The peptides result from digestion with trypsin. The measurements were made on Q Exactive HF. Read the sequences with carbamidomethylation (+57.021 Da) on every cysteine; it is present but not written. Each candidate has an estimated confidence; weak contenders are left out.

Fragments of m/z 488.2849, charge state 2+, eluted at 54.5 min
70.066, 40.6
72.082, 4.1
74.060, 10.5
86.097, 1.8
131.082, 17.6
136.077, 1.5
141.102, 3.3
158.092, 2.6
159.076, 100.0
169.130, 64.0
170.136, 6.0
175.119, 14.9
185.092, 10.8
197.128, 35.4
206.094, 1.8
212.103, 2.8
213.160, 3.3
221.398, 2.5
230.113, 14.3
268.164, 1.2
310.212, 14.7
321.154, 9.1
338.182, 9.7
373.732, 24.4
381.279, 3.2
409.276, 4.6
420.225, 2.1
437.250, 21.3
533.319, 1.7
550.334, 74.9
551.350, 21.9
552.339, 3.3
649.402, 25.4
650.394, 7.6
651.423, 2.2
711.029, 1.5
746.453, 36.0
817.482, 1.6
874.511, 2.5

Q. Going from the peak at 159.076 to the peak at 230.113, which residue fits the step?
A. Gap of 71.037 observed, consistent with residue mass 71.037 for alanine (A).

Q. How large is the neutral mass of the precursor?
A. 974.555 Da, from (m/z − 1.00728) × 2.

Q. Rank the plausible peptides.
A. TGAPVLVYR (prob. 0.99)

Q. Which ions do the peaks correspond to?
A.
70.066 → immonium P
72.082 → immonium V
74.060 → a1
86.097 → immonium L/I
131.082 → a2
136.077 → immonium Y
158.092 → y1-NH3
159.076 → b2
175.119 → y1
197.128 → internal PV
212.103 → b3-H2O
213.160 → internal VL
230.113 → b3
268.164 → internal APV
310.212 → internal PVL
321.154 → y2-NH3
338.182 → y2
373.732 → y6^2+
420.225 → y3-NH3
437.250 → y3
550.334 → y4
649.402 → y5
746.453 → y6
874.511 → y8

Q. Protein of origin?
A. Capsular polysaccharide biosynthesis protein Cps4K (cps4K, A0A0H2UNG2, Streptococcus pneumoniae), residues 139 to 147.

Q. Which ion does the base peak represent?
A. The identity of the m/z 159.076 peak is b2: the first 2 residues (TG), charge 1+.

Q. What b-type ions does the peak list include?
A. b2 and b3.

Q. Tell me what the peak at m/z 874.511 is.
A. The identity of the m/z 874.511 peak is y8: the last 8 residues (GAPVLVYR), charge 1+.